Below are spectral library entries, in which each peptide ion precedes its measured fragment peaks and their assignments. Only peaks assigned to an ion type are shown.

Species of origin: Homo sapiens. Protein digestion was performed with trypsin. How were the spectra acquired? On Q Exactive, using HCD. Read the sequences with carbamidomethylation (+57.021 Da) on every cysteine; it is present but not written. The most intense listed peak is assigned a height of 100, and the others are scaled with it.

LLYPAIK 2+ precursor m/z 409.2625
129.102	15	y(1)-H2O
130.086	11	y(1)-NH3
136.076	22	imm. Y
147.113	17	y(1)
169.097	10	internal PA
199.181	93	a(2)
227.175	32	b(2)
249.160	3	internal LY-CO
260.197	12	y(2)
261.124	3	internal YP
277.154	3	internal LY
282.182	9	internal PAI
296.178	2	y(5)++
331.233	8	y(3)
332.161	13	internal YPA
428.287	58	y(4)
445.245	13	internal LYPA
591.350	100	y(5)
704.436	35	y(6)
Chance of being right: 99%

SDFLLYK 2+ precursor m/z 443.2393
120.081	100	imm. F
129.103	17	y(1)-H2O
130.086	11	y(1)-NH3
136.076	41	imm. Y
147.113	35	y(1)
175.072	46	a(2)
199.181	15	internal LL-CO
203.067	57	b(2)
227.176	12	internal LL
233.165	11	internal FL-CO
249.160	62	internal LY-CO
261.160	17	internal FL
277.155	19	internal LY
310.177	48	y(2)
350.135	20	b(3)
374.244	14	internal FLL
423.263	46	y(3)
536.346	36	y(4)
683.414	75	y(5)
798.447	16	y(6)
Chance of being right: 99%

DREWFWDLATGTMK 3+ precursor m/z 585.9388
104.052	9	imm. M
120.080	28	imm. F
147.111	8	y(1)
159.090	56	imm. W
201.121	33	internal DL-CO
229.117	6	internal DL
278.150	7	y(2)
436.214	7	y(4)
537.264	39	y(5)
608.304	52	y(6)
706.318	10	a(5)
721.379	26	y(7)
734.320	100	b(5)
836.411	51	y(8)
1035.421	52	b(7)
Chance of being right: 99%

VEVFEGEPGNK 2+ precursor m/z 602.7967
120.082	16	imm. F
129.103	32	y(1)-H2O
147.114	15	y(1)
201.124	51	a(2)
229.120	100	b(2)
328.188	17	b(3)
398.207	6	y(4)-NH3
415.232	45	y(4)
730.334	20	y(7)
877.411	47	y(8)
976.476	27	y(9)
Chance of being right: 99%

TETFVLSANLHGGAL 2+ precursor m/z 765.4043
110.072	15	imm. H
120.082	23	imm. F
159.077	12	internal SA
203.103	23	a(2)
231.098	45	b(2)
249.125	28	internal TF
314.136	33	b(3)-H2O
332.147	30	b(3)
348.193	16	internal TFV
454.243	23	y(5)
461.206	45	b(4)-H2O
479.216	19	b(4)
560.279	24	b(5)-H2O
567.323	13	y(6)
578.285	24	b(5)
681.365	18	y(7)
752.405	23	y(8)
839.441	91	y(9)
952.525	100	y(10)
1051.596	49	y(11)
Chance of being right: 99%